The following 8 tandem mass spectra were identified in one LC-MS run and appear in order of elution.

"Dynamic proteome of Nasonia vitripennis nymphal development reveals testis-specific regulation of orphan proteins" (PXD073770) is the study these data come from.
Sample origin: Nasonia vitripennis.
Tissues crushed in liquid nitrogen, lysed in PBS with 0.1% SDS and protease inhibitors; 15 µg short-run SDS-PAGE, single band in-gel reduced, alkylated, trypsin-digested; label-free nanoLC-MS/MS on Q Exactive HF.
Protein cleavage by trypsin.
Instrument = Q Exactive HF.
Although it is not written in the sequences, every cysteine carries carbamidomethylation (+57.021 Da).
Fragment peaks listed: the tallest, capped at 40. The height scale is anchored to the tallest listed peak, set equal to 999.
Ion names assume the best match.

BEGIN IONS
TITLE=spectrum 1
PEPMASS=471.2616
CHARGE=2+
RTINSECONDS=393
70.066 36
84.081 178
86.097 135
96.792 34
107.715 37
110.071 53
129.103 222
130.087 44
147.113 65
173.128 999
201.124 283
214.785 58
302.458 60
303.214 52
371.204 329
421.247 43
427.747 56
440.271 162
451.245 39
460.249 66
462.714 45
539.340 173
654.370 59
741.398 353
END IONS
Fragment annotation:
147.113 → y1 +K
303.214 → y2 +R
440.271 → y3 +H
539.340 → y4 +V
654.370 → y5 +D
741.398 → y6 +S
371.204 → y6^2+
427.747 → y7^2+ +L
201.124 → b2 +SL
129.103 → y1-H2O
130.087 → y1-NH3
173.128 → a2
84.081 → imm(K-NH3)
86.097 → imm(L/I)
110.071 → imm(H)
Suggested sequence: SLSDVHRK [almost certain]
Intensity explained: 88%
Backbone bonds with an ion: 7 of 7
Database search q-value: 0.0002
Precursor neutral mass: 940.509 Da

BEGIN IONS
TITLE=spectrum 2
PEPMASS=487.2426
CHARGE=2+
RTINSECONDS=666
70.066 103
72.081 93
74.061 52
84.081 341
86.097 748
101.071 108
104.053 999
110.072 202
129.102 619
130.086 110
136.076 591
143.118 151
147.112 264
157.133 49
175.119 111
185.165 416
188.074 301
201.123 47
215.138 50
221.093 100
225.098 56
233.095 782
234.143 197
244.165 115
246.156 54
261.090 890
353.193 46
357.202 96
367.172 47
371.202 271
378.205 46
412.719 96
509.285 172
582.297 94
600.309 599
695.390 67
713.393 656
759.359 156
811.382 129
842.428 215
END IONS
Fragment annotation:
147.112 → y1 +K
234.143 → y2 +S
371.202 → y3 +H
600.309 → y5 +TQ
713.393 → y6 +I
357.202 → y6^2+
842.428 → y7 +E
261.090 → b2 +ME
129.102 → y1-H2O
130.086 → y1-NH3
353.193 → y3-H2O
582.297 → y5-H2O
412.719 → y7-H2O^2+
233.095 → a2
215.138 → internal-IT
225.098 → internal-HS
367.172 → internal-TQH
74.061 → imm(T)
84.081 → imm(K-NH3)
86.097 → imm(L/I)
101.071 → imm(Q)
104.053 → imm(M)
110.072 → imm(H)
Suggested sequence: MEITQHSK [almost certain]
Intensity explained: 74%
Backbone bonds with an ion: 6 of 7
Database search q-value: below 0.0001
Precursor neutral mass: 972.471 Da

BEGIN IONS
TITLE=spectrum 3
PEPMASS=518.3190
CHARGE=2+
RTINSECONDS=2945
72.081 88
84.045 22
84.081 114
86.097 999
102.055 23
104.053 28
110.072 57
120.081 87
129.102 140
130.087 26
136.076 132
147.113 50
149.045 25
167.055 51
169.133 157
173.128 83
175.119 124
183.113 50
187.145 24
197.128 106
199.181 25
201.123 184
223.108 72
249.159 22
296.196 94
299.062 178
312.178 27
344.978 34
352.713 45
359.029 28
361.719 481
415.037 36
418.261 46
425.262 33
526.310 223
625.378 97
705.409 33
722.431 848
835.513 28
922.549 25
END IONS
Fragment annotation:
175.119 → y1 +R
312.178 → y2 +H
425.262 → y3 +L
526.310 → y4 +T
625.378 → y5 +V
722.431 → y6 +P
361.719 → y6^2+
835.513 → y7 +I
418.261 → y7^2+
922.549 → y8 +S
201.123 → b2 +LS
705.409 → y6-NH3
352.713 → y6-H2O^2+
183.113 → b2-H2O
296.196 → b3-H2O
173.128 → a2
169.133 → internal-PV-CO
197.128 → internal-PV
72.081 → imm(V)
86.097 → imm(L/I)
110.072 → imm(H)
Suggested sequence: LSIPVTLHR [almost certain]
Intensity explained: 77%
Backbone bonds with an ion: 8 of 8
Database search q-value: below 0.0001
Precursor neutral mass: 1034.623 Da

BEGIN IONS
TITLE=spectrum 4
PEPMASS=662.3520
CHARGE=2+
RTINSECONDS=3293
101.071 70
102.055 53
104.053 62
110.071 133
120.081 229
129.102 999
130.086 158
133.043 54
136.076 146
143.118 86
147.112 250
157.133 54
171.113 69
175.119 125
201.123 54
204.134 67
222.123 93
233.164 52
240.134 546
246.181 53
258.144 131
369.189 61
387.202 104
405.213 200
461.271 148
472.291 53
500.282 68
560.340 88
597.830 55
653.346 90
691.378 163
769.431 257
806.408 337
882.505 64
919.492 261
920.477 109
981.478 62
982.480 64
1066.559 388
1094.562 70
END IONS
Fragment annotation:
147.112 → y1 +K
246.181 → y2 +V
461.271 → y4 +SQ
560.340 → y5 +V
691.378 → y6 +M
806.408 → y7 +D
919.492 → y8 +I
1066.559 → y9 +F
597.830 → y10^2+ +K
258.144 → b2 +EK
405.213 → b3 +F
129.102 → y1-H2O
130.086 → y1-NH3
240.134 → b2-H2O
387.202 → b3-H2O
500.282 → b4-H2O
102.055 → a1
653.346 → precursor-H2O^2+
101.071 → imm(Q)
104.053 → imm(M)
120.081 → imm(F)
Suggested sequence: EKFIDMVSQVK [almost certain]
Intensity explained: 73%
Backbone bonds with an ion: 9 of 10
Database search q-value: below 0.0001
Precursor neutral mass: 1322.689 Da

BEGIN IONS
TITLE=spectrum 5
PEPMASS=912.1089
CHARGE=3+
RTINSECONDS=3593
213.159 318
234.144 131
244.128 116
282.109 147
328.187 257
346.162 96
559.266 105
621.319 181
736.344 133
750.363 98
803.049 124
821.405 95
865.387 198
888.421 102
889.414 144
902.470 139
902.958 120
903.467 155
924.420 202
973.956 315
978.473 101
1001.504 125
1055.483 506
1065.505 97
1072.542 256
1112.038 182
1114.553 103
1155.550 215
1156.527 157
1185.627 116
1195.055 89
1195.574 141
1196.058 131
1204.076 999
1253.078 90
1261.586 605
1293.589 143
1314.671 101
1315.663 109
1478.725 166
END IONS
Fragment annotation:
234.144 → y2 +SK
621.319 → y6
736.344 → y7 +D
865.387 → y8 +E
978.473 → y9 +L
1065.505 → y10 +S
1293.589 → y12 +NN
924.420 → y17^2+
973.956 → y18^2+ +V
1055.483 → y19^2+ +Y
1112.038 → y20^2+ +L
1155.550 → y21^2+ +S
1204.076 → y22^2+ +P
803.049 → y22^3+
1261.586 → y23^2+ +D
213.159 → b2 +VI
328.187 → b3 +D
1195.055 → y22-H2O^2+
1253.078 → y23-NH3^2+
Suggested sequence: VIDPSLYVARPDDNNSLEDSSNVSK [almost certain]
Intensity explained: 64%
Backbone bonds with an ion: 14 of 24
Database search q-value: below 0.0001
Precursor neutral mass: 2733.305 Da

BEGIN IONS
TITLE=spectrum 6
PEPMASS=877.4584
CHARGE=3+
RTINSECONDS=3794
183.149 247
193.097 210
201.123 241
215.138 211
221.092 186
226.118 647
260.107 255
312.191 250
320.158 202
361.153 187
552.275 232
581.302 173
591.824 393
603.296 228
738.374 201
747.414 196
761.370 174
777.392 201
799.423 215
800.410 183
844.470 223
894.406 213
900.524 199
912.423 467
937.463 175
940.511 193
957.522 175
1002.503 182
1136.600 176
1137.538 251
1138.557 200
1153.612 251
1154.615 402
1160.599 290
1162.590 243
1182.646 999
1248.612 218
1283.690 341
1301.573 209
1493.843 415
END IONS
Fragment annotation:
957.522 → y8
1182.646 → y10 +PQ
591.824 → y10^2+
1283.690 → y11 +T
1493.843 → y13 +PI
747.414 → y13^2+
260.107 → b2 +MQ
361.153 → b3 +T
912.423 → b8
1137.538 → b10 +PQ
940.511 → y8-NH3
894.406 → b8-H2O
312.191 → internal-PIT
552.275 → internal-PPQTQ
581.302 → internal-PQIQN
Suggested sequence: MQTPPQTQPQPITPQIQNDIQVK [highly likely]
Intensity explained: 44%
Backbone bonds with an ion: 7 of 22
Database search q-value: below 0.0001
Precursor neutral mass: 2629.353 Da

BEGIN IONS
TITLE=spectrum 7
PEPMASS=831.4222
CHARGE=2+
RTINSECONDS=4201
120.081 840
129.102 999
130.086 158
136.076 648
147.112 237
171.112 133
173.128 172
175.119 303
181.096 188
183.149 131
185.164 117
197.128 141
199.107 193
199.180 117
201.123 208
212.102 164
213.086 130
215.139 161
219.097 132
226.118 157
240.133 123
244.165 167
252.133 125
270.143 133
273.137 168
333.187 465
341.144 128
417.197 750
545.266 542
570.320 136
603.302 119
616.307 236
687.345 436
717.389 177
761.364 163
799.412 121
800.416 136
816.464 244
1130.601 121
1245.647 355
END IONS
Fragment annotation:
219.097 → y2 +AE
417.197 → y4 +PT
570.320 → b5
717.389 → b6 +F
816.464 → b7 +V
1130.601 → b11
1245.647 → b12 +D
226.118 → b2-H2O
252.133 → internal-PTA-H2O
270.143 → internal-PTA
120.081 → imm(F)
Suggested sequence: KDLNVFVGSVADPTAE [highly likely]
Intensity explained: 31%
Backbone bonds with an ion: 6 of 15
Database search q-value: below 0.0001
Precursor neutral mass: 1660.830 Da

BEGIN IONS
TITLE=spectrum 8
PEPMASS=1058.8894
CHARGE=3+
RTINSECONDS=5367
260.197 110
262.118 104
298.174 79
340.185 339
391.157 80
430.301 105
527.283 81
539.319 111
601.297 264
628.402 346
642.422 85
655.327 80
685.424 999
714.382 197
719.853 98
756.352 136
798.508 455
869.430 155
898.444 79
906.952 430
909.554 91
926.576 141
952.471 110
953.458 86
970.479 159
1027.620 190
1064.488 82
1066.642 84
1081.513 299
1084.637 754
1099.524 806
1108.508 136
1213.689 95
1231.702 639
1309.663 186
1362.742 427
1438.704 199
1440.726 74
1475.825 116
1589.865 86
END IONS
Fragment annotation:
260.197 → y2 +IK
430.301 → y4 +GL
628.402 → y6 +PT
685.424 → y7 +G
798.508 → y8 +I
1027.620 → y10 +TQ
1084.637 → y11 +G
1231.702 → y12 +F
1362.742 → y13 +M
1475.825 → y14 +L
1589.865 → y15 +N
298.174 → b3 +SPI
527.283 → b5 +TQ
756.352 → b7 +ND
869.430 → b8 +L
970.479 → b9 +T
1099.524 → b10 +E
1309.663 → b12 +PI
1438.704 → b13 +E
1213.689 → y12-H2O
952.471 → b9-H2O
953.458 → b9-NH3
1081.513 → b10-H2O
262.118 → internal-FN
340.185 → internal-EPI
391.157 → internal-EFN
601.297 → internal-PIEFN
714.382 → internal-PIEFNL
Suggested sequence: SPITQNDLTEPIEFNLMFGTQIGPTGLIK [almost certain]
Intensity explained: 84%
Backbone bonds with an ion: 19 of 28
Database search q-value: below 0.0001
Precursor neutral mass: 3173.646 Da